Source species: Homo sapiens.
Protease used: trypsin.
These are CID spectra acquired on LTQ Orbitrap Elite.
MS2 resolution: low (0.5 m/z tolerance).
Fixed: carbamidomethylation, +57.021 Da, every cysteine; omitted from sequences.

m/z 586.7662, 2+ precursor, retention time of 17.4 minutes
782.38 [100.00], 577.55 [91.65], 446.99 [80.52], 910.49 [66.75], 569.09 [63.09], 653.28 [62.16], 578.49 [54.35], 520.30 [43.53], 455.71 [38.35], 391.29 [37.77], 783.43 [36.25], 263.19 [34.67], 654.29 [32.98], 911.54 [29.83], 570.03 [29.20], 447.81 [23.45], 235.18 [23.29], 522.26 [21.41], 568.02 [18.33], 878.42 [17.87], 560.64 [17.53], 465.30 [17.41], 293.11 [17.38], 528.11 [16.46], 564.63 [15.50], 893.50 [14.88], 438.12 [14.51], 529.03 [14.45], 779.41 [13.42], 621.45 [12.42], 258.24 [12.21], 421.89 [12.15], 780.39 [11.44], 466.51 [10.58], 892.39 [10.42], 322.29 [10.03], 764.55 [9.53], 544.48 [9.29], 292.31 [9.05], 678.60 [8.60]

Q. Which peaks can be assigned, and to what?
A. y2 = 322.29, y3 = 465.30, y5 = 653.28, y6 = 782.38, y7 = 910.49, y7++ = 455.71, b2 = 263.19, b3 = 391.29, b4 = 520.30, b5 = 621.45, y7-H2O = 892.39, a2 = 235.18, precursor-H2O++ = 577.55, y5 iso1 = 654.29, y6 iso1 = 783.43, y7 iso1 = 911.54

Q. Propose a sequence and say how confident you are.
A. VYQETSE(me)M(ox)R, fairly confident, 90%

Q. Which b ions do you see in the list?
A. b2, b3, b4 and b5.